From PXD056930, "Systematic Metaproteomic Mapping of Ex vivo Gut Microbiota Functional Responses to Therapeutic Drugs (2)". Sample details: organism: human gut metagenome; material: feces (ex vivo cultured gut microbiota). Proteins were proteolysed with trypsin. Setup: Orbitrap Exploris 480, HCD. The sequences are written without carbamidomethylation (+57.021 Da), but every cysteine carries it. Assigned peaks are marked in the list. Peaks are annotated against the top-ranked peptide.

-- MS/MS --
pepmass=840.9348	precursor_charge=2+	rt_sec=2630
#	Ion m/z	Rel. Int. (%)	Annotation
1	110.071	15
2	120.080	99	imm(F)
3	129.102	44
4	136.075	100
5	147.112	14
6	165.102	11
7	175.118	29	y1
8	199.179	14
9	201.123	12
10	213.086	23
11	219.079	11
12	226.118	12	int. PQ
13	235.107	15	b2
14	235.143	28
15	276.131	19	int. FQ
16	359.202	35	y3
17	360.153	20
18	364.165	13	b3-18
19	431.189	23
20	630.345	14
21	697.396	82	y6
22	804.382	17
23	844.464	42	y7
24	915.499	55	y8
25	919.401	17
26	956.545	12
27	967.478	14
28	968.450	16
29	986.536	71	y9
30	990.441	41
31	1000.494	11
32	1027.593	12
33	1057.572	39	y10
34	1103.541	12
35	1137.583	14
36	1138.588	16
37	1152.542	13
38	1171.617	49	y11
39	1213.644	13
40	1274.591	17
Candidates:
1. FSFQNAAAFPQLPSR	good
Formula: C78H113N21O21; Calculated mass: 1679.8420 Da; Intensity explained: 50%; Cleavages seen: 9 of 14; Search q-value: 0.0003